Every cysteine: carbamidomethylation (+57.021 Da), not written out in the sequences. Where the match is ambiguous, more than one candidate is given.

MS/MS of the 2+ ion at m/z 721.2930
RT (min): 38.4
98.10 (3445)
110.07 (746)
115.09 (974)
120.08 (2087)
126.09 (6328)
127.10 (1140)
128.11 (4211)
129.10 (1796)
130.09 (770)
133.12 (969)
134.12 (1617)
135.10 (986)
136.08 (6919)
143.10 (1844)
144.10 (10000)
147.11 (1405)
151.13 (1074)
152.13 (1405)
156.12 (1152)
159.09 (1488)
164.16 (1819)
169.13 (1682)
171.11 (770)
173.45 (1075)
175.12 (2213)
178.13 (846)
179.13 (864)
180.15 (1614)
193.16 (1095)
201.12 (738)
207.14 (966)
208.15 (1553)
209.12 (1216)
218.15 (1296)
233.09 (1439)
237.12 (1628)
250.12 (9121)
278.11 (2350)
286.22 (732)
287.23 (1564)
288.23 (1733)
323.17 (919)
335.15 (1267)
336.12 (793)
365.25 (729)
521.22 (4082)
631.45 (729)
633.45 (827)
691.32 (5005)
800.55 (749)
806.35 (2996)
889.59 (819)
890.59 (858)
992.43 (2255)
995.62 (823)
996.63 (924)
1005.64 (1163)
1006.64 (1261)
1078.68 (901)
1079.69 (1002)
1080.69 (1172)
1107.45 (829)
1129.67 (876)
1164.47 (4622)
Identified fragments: y1 +R at 175.12 | y2 +C at 335.15 | y4 +GE at 521.22 | y6 +GI at 691.32 | y7 +D at 806.35 | y8 +W at 992.43 | y10 +GD at 1164.47 | b2 +NY at 278.11 | a2 at 250.12 | internal-YGD at 336.12 | imm. Y at 136.08 | imm. W at 159.09
What it could be:
  NYGDWDGIGECR: very high
Modifications: only the fixed ones; Calculated monoisotopic mass: 1440.5728 Da; Bonds covered: 7 of 11; Neutral mass: 1440.571 Da

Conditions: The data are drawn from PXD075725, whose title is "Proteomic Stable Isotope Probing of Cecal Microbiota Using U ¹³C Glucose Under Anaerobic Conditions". Sample conditions: organism: mouse cecal microbiota; treatment: 100% U-13C glucose labelling; medium: deoxygenated M9 medium with 0.3 g/L sodium thioglycolate; setting: anaerobic incubation. Protein digestion was performed with trypsin. MS/MS on Orbitrap Fusion Lumos, fragmentation by HCD.